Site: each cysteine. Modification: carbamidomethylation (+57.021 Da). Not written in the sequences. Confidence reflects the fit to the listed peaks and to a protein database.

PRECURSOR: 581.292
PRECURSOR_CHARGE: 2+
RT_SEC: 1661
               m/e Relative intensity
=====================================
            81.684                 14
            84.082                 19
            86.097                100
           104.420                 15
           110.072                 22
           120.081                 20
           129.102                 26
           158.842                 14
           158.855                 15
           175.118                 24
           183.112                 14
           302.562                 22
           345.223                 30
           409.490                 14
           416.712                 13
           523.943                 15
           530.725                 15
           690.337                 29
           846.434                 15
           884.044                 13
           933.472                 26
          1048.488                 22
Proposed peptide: IDSGVTEDGIR - firm
Modified residues: none
Formula: C47H80N14O20
Monoisotopic mass: 1160.5673 Da
Share of listed intensity explained: 49%
Cleavages seen: 6 of 10
Source protein: O-acetylhomoserine (Thiol)-lyase (ASPBRDRAFT_45595, A0A1L9UCD5)
Position in protein: 398-408
Precursor neutral mass: 1160.569 Da
Stretches of unproven order: G4-V5, T6-D8, G9-I10
Peak labels: y1 at 175.118 | y3 at 345.223 | y6 at 690.337 | y8 at 846.434 | y9 at 933.472 | y10 at 1048.488 | imm. L/I at 86.097

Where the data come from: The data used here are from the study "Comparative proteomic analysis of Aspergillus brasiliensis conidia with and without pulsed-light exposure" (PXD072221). The biological material was derived from Aspergillus brasiliensis CBS 101740. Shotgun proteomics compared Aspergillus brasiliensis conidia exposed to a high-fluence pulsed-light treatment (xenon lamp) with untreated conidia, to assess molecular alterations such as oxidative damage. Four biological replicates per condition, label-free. Proteolysis: trypsin. Acquisition instrument: Q Exactive HF.